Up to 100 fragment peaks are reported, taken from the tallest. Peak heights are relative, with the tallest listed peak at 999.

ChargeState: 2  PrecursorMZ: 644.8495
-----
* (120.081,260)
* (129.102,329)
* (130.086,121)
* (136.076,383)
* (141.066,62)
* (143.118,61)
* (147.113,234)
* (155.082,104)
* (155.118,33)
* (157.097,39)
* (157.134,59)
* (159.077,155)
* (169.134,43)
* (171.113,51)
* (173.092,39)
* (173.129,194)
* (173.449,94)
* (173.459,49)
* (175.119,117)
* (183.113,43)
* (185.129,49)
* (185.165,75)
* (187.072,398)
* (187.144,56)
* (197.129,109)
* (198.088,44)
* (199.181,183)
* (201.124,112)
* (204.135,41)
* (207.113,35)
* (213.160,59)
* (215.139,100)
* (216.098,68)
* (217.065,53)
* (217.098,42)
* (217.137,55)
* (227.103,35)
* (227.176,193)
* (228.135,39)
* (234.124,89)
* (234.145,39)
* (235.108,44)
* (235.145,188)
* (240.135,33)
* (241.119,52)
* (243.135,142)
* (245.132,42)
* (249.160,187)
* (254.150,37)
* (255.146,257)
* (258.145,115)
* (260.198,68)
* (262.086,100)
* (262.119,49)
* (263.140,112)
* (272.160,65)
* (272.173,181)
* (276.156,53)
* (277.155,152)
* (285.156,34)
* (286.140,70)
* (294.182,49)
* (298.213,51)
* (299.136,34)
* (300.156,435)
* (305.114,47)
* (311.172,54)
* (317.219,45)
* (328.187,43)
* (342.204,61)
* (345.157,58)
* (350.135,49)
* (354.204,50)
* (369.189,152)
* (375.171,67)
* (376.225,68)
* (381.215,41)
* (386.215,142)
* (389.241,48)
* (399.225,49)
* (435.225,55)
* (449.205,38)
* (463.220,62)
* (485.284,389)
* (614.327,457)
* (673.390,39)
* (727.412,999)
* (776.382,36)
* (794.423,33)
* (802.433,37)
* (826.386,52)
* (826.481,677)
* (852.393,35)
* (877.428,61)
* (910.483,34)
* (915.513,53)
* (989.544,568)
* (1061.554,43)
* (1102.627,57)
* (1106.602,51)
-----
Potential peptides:
- GEIYVLEVNPR | 0.99
Molecular formula: C58H93N15O18; Share of listed intensity explained: 58%; Backbone bonds with an ion: 9 of 10; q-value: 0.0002; Protein: Carbamoyl phosphate synthase large chain (carB, Q8RG86); Neutral mass: 1287.684 Da; Stretches of unproven order: G1-E2
Ions assigned: y1 at 175.119, y2 at 272.173, y3 at 386.215, y4 at 485.284, y5 at 614.327, y6 at 727.412, y7 at 826.481, y8 at 989.544, y9 at 1102.627, b2 at 187.072, b3 at 300.156, b4 at 463.220, y2-NH3 at 255.146, y3-NH3 at 369.189, a2 at 159.077, a3 at 272.160, a4 at 435.225, internal VL-CO at 185.165, internal VL at 213.160, internal EI-CO at 215.139, internal YV-CO at 235.145, internal EI at 243.135, internal IY-CO at 249.160, internal YV at 263.140, internal IY at 277.155, internal VNP at 311.172, internal VLE at 342.204, internal IYV at 376.225, imm(Y) at 136.076

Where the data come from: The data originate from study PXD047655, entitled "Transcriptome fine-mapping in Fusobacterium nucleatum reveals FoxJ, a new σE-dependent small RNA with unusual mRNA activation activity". This one is from Fusobacterium nucleatum subsp. nucleatum ATCC 23726. Experimental condition: strain: ATCC 23726; material: cells; genome: NZ_CP028109.1. The digesting enzyme was trypsin. The instrument in this experiment was Orbitrap Fusion; ions were fragmented by HCD.